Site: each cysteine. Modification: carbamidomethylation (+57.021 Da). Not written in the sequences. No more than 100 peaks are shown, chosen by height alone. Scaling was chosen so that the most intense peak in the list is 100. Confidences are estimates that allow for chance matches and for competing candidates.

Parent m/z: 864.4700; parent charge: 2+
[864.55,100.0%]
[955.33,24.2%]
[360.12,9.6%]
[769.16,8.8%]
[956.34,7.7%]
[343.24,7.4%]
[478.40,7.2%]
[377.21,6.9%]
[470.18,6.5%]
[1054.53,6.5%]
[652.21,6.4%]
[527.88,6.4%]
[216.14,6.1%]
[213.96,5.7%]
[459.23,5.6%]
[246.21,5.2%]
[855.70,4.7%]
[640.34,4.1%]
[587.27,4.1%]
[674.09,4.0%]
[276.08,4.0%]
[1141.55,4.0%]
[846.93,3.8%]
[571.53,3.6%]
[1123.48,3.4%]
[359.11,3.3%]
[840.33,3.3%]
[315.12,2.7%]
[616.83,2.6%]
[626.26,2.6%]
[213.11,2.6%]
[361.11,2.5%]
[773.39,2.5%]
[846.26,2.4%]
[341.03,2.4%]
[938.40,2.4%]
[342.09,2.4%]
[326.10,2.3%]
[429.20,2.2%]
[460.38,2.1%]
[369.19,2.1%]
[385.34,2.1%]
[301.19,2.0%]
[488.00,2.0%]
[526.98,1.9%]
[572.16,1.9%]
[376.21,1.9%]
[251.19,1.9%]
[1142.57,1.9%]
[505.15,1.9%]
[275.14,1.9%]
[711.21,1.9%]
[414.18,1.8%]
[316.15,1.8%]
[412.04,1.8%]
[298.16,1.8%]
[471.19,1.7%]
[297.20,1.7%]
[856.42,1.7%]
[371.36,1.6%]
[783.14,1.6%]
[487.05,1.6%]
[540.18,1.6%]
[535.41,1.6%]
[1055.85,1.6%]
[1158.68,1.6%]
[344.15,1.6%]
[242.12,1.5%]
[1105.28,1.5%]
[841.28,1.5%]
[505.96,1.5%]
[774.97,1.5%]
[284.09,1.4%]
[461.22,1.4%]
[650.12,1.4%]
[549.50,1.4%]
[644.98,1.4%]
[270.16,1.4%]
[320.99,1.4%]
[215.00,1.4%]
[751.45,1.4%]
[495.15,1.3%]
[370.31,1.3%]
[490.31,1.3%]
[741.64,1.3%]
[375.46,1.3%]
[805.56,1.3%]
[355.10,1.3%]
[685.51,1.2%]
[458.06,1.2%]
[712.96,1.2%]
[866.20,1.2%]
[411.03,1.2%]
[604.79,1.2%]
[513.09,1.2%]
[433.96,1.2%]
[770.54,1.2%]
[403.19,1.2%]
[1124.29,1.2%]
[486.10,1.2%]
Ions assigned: 955.33 b9 | 360.12 y3 | 769.16 b7 | 956.34 b9+i | 478.40 b9^2 | 470.18 b4 | 1054.53 b10 | 527.88 b10^2 | 459.23 y4 | 246.21 y2 | 640.34 b6 | 587.27 y5 | 1141.55 b11 | 1123.48 b11-H2O | 840.33 b8 | 361.11 y3+i | 773.39 y7 | 341.03 b3 | 938.40 b9-NH3 | 460.38 y4+i | 1142.57 b11+i | 471.19 b4+i | 242.12 a2 | 841.28 b8+i | 270.16 b2 | 1124.29 b11-H2O+i
Proposed peptide: RIAEGLEADVSQVNVK (prob. 0.99)
PTMs: none; Elemental formula: C73H126N22O26; Calculated mass: 1726.9214 Da; Precursor error: +2.4 ppm; Share of listed intensity explained: 33%; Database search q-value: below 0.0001; Protein match: 2-C-methyl-D-erythritol 2,4-cyclodiphosphate synthase (ispF, Q06756); Location: 116-131; Organism: Bacillus subtilis; Order not fixed by the main ion series: R1-I2, G5-L6, V15-K16

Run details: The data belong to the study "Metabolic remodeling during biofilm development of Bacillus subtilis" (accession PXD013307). Derived from Bacillus subtilis subsp. subtilis NCIB 3610 = ATCC 6051 = DSM 10. Sample conditions: strain: NCIB 3610; material: pellicle biofilm cells; time: 32 h. Enzyme: trypsin. MS2 fragmentation method: HCD. Fragment m/z values are accurate only to about 0.5.